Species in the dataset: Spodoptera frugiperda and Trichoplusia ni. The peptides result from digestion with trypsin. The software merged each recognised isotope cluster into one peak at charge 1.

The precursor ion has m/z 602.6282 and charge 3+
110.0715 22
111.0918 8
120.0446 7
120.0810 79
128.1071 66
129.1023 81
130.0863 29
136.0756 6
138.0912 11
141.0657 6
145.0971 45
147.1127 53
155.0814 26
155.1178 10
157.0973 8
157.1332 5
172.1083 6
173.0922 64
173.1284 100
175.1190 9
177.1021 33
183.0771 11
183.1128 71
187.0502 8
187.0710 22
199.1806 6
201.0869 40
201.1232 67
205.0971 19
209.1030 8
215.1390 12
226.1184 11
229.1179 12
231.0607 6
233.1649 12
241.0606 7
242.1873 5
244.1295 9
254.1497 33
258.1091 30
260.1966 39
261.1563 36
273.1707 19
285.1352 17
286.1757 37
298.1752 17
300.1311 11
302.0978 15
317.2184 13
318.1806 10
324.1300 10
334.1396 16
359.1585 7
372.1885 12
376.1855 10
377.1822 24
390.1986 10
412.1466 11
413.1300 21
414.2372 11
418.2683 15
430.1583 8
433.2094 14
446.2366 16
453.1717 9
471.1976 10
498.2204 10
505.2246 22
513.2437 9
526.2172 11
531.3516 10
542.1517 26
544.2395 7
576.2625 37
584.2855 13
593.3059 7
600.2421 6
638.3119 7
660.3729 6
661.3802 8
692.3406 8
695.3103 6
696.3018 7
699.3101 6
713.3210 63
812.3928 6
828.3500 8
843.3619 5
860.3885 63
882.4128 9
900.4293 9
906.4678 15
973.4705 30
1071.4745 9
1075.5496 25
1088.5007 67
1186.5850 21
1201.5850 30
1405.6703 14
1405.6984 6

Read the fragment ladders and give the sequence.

The 3+ precursor ion, m/z 602.6282, has neutral mass 1804.863 Da.

y ions read from the C-terminal end; the starting point is water plus a proton (19.018):
y1 147.1127: +128.0949 = K
y2 261.1563: +114.0436 = N
y3 390.1986: +129.0423 = E
y4 505.2246: +115.0260 = D
y5 576.2625: +71.0379 = A
y6 713.3210: +137.0585 = H
y7 860.3885: +147.0675 = F
y8 973.4705: +113.0820 = L/I
y9 1088.5007: +115.0302 = D
y10 1201.5850: +113.0843 = L/I
y12 1405.6703: +204.0853 = a gap, perhaps F + G
The gap from the last y ion to the whole peptide (MH+) is 400.20, which corresponds to a gap (residues unknown)

Reading, N- to C-terminus: (400.20 Da)(204.0853 Da)LDLFHADENK (unresolved stretches are given as masses). Read L as L or I.

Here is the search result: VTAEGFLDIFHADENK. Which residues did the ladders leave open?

- VTAE: calculated 400.196, observed 400.20
- GF: calculated 204.090, observed 204.0853
Its calculated mass is 1804.863 Da, and the precursor gives 1804.863.

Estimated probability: 0.99
Interpreted peaks:
110.0715,imm(H)
120.0810,imm(F)
129.1023,y1-H2O
130.0863,y1-NH3
145.0971,int(TA-CO)
147.1127,y1
155.0814,int(TA-H2O)
173.0922,int(TA)
173.1284,a2
177.1021,int(GF-CO)
183.0771,int(AE-H2O)
183.1128,b2-H2O
187.0710,int(EG)
201.0869,int(AE)
201.1232,b2
205.0971,int(GF)
209.1030,int(HA)
229.1179,int(LD)
244.1295,y2-NH3
254.1497,b3-H2O
258.1091,int(AEG)
261.1563,y2
285.1352,int(FH)
318.1806,int(GFL)
324.1300,int(HAD)
334.1396,int(EGF)
359.1585,int(TAEG)
372.1885,y3-H2O
376.1855,int(FLD)
390.1986,y3
430.1583,int(ADEN)
433.2094,int(GFLD)
453.1717,int(HADE)
471.1976,int(FHAD)
505.2246,y4
513.2437,int(DIFH)
576.2625,y5
695.3103,y6-H2O
713.3210,y6
843.3619,y7-NH3
860.3885,y7
973.4705,y8
1071.4745,y9-NH3
1075.5496,b10-H2O
1088.5007,y9
1201.5850,y10
1405.6703,y12